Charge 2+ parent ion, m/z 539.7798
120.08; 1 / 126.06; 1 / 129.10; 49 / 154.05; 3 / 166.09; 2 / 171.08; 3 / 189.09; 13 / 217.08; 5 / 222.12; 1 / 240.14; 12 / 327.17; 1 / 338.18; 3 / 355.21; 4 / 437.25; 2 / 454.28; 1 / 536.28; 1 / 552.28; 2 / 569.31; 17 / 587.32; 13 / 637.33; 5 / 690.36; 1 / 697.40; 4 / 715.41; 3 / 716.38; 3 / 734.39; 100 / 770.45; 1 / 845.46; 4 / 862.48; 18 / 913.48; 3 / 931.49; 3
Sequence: SEKPTRVDF, 99%
Molecular formula: C47H75N13O16
Monoisotopic mass: 1077.5455 Da
Error: -0.4 ppm
Intensity explained: 64%
Backbone bonds with an ion: 5 of 8
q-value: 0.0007
Protein: Galectin (lec-5, G5EFI4)
Residues: 63-71
Organism: Caenorhabditis elegans
Measured neutral mass: 1077.545 Da
Order taken from the database: S1-E2, R6-D8
Ion assignments: 120.08 imm(F); 166.09 y1; 189.09 a2; 217.08 b2; 327.17 b3-H2O; 355.21 internal PTR; 454.28 internal PTRV; 536.28 y4; 569.31 internal PTRVD; 637.33 y5; 716.38 y6-H2O; 734.39 y6; 845.46 y7-NH3; 862.48 y7; 913.48 b8

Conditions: The sample was sourced from Caenorhabditis elegans. The study asks whether the disordered C-terminal domain of the synaptonemal complex protein SYP-4 carries phosphorylation sites that regulate meiotic crossovers in C. elegans. HA-tagged SYP-4 was immunoprecipitated from meiotic nuclei of synchronised young adults (three biological replicates; two trypsin-digested, one chymotrypsin-digested) and analysed for phosphosites. There are no treatment or genotype comparisons. Recorded for this sample: strain: syp-4::ha(ie29); gfp::cosa-1(meIs8); genotype: HA-tagged SYP-4, GFP-tagged COSA-1; material: meiotic nuclei from germline; time: young adult (48 hours after L1); medium: peptone-enriched nematode growth medium with E. coli OP50; treatment: bait: anti-HA antibody (SYP-4::HA); extract: anti-HA immunoprecipitation, in-gel digestion. Proteins were subjected to digestion with chymotrypsin.